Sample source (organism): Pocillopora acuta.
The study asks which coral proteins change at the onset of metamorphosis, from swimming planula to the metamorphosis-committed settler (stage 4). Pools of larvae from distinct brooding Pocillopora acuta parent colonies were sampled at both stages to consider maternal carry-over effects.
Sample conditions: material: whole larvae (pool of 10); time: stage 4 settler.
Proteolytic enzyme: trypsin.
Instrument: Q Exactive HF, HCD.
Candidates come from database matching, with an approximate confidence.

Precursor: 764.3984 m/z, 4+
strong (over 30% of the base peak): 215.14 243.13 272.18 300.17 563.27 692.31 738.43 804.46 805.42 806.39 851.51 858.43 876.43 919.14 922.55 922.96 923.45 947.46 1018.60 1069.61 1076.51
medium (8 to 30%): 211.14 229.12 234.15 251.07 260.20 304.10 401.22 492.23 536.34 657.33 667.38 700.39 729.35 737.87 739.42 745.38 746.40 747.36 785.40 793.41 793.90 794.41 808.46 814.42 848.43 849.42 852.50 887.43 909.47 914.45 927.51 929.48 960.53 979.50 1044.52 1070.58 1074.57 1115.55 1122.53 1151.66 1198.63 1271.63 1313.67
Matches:
* IWTLADIDRDGKLDEDEFALAMYLIK - very likely, 90%
Formula: C139H216N32O43S
Error: +7.4 ppm
Share of listed intensity explained: 23%
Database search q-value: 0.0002
Order not fixed by the main ion series: I1-W2, L4-E15, Y23-L24, I25-K26
Identified fragments:
260.20: y2
272.18: a2
300.17: b2
401.22: b3
536.34: y4
657.33: y11(2+)
667.38: y5
738.43: y6
851.51: y7
919.14: y24(3+)
922.55: y8
1069.61: y9
1198.63: y10
1313.67: y11